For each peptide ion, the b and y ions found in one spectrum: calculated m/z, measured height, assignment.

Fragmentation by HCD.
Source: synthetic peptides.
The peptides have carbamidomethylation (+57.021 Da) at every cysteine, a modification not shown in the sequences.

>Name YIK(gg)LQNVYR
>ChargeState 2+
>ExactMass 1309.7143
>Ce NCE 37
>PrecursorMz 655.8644
mass	relative abundance	ion
175.119	31	y1
277.155	4	b2
338.182	12	y2
437.251	6	y3
517.791	4	y7^2
519.293	15	b3
551.294	17	y4
574.333	2	y8^2
679.352	52	y5
792.436	100	y6
1034.574	93	y7
1147.658	7	y8

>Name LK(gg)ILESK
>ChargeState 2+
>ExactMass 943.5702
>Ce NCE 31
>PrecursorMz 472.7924
mass	relative abundance	ion
147.113	40	y1
234.145	83	y2
356.229	34	b2
363.187	21	y3
416.250	13	y6^2
469.313	20	b3
476.271	36	y4
589.356	100	y5
711.440	13	b5
831.493	46	y6

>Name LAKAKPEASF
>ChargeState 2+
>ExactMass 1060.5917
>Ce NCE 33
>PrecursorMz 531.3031
mass	relative abundance	ion
166.086	56	y1
185.128	32	b2
253.118	49	y2
313.223	8	b3
384.261	32	b4
405.248	14	b8^2
439.243	100	y8^2
474.761	63	y9^2
512.355	11	b5
550.251	43	y5
678.346	25	y6
738.451	13	b7
749.383	73	y7
809.488	21	b8
877.478	53	y8
896.520	14	b9
948.515	26	y9

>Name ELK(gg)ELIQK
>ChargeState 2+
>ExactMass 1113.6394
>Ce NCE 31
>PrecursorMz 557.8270
mass	relative abundance	ion
147.113	22	y1
243.134	100	b2
275.171	2	y2
388.255	2	y3
485.272	30	b3
614.314	4	b4
630.382	3	y5
727.398	15	b5
840.483	5	b6
872.520	3	y6

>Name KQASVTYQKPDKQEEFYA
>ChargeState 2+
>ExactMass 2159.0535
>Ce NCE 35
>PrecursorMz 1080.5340
mass	relative abundance	ion
253.118	50	y2
257.161	100	b2
328.198	75	b3
400.187	16	y3
415.230	32	b4
514.298	86	b5
529.229	7	y4
615.346	41	b6
623.825	11	b11^2
687.872	14	b12^2
751.902	14	b13^2
778.409	61	b7
816.423	25	b14^2
880.944	52	b15^2
906.468	70	b8
914.425	39	y7
952.457	9	y16^2
954.479	64	b16^2
1016.487	9	y17^2
1029.452	9	y8
1034.563	70	b9
1036.010	34	b17^2
1126.505	89	y9
1246.643	25	b11
1254.600	30	y10

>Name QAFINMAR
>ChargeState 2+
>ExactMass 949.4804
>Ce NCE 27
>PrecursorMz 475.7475
mass	relative abundance	ion
175.119	11	y1
200.103	12	b2
246.156	10	y2
302.665	4	y5^2
347.171	7	b3
376.200	6	y6^2
377.197	18	y3
491.239	100	y4
604.324	47	y5
751.392	77	y6
822.429	16	y7

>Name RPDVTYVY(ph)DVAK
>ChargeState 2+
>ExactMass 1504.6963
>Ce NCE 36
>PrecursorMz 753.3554
mass	relative abundance	ion
147.113	72	y1
218.150	59	y2
254.161	64	b2
317.218	19	y3
369.188	35	b3
432.245	6	y4
468.257	20	b4
569.304	17	b5
675.275	6	y5
732.367	51	b6
831.436	43	b7
937.407	5	y7
1074.466	8	b8
1137.523	7	y9
1189.493	100	b9
1288.561	25	b10
1359.598	8	b11

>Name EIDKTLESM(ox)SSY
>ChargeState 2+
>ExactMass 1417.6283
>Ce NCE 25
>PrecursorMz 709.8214
mass	relative abundance	ion
182.081	94	y1
243.134	28	b2
269.113	100	y2
356.145	41	y3
358.161	4	b3
458.735	4	b8^2
486.256	13	b4
503.181	19	y4
532.252	12	b9^2
575.768	12	b10^2
587.304	33	b5
590.213	56	y5
619.284	5	b11^2
700.388	35	b6
719.255	20	y6
829.430	75	b7
832.339	8	y7
916.462	25	b8
933.387	8	y8
1061.482	10	y9
1063.498	38	b9
1150.530	29	b10
1176.509	50	y10
1237.562	15	b11

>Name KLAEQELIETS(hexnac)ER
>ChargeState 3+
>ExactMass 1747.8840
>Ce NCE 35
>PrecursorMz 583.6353
mass	relative abundance	ion
175.119	75	y1
242.186	30	b2
304.162	14	y2
313.223	36	b3
442.266	32	b4
570.325	25	b5
594.273	16	y3
695.321	34	y4
699.367	100	b6
812.451	77	b7
824.363	64	y5
925.535	23	b8
937.447	36	y6
1054.578	7	b9

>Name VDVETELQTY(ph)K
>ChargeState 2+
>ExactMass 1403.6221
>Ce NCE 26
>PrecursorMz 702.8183
mass	relative abundance	ion
147.113	6	y1
215.103	45	b2
314.171	30	b3
390.142	11	y2
443.214	22	b4
481.715	5	y7^2
491.190	31	y3
544.261	7	b5
546.236	7	y8^2
595.771	34	y9^2
619.249	18	y4
653.284	3	y10^2
673.304	9	b6
732.333	41	y5
786.388	4	b7
861.375	30	y6
914.447	3	b8
962.423	100	y7
1015.494	1	b9
1091.466	65	y8
1190.534	32	y9
1305.561	20	y10

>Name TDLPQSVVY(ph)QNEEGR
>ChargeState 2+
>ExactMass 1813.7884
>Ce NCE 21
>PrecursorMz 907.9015
mass	relative abundance	ion
232.140	3	y2
330.166	2	b3
361.183	2	y3
490.226	1	y4
555.277	3	b5
604.269	3	y5
642.309	3	b6
732.327	4	y6
741.378	8	b7
743.322	100	y12^2
799.864	19	y13^2
840.446	7	b8
975.357	16	y7
1074.425	23	y8
1083.476	3	b9
1173.494	5	y9
1211.534	2	b10
1260.526	9	y10
1485.637	3	y12

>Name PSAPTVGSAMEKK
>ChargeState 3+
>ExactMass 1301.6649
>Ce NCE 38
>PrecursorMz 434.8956
mass	relative abundance	ion
147.113	44	y1
185.092	29	b2
256.129	100	b3
268.149	5	y4^2
275.208	74	y2
303.668	9	y5^2
347.184	5	y6^2
353.182	19	b4
375.694	3	y7^2
404.250	26	y3
454.230	72	b5
524.279	4	y10^2
535.291	55	y4
553.298	12	b6
606.328	35	y5
693.360	23	y6
750.381	77	y7
849.450	19	y8
950.498	11	y9

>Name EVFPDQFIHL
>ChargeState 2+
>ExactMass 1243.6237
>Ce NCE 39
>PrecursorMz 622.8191
mass	relative abundance	ion
132.102	2	y1
229.118	49	b2
269.161	100	y2
382.245	16	y3
435.229	23	y7^2
508.764	2	y8^2
529.313	9	y4
657.372	9	y5
772.399	21	y6
869.452	25	y7
1016.520	4	y8